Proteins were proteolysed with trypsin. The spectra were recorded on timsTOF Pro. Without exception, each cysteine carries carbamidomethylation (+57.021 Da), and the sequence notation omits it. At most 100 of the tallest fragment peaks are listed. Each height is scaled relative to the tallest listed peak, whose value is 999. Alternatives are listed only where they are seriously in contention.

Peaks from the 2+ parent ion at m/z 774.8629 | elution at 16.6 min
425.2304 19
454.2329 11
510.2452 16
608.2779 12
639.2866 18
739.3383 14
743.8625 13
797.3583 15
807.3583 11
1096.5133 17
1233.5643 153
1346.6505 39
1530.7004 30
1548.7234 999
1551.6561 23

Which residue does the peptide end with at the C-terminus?
It is arginine (R).

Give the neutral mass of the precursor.
First m/z − 1.00728, then × 2: 1547.711 Da.

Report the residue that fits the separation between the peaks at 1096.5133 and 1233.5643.
The difference is 137.0510, which corresponds to histidine (H), residue mass 137.0589.

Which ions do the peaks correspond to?
b5 at 510.2452, y10-H2O(2+) at 608.2779, b6 at 639.2866, y12(2+) at 739.3383, y6 at 797.3583, y9 at 1096.5133, y10 at 1233.5643, y11 at 1346.6505, p at 1548.7234

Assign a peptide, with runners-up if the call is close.
AMIHGEICEVFSR
ID confidence: firm

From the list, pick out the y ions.
y6, y9, y10, y11 and y12.

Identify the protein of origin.
NfeD-like C-terminal domain-containing protein (Amuc_1624, B2UM00), residues 435 to 447.

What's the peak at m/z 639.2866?
That's b6 at m/z 639.2866, in other words the first 6 residues (AMIHGE), charge 1+.

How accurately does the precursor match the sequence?
Computed m/z 774.8685, giving -7.2 ppm error.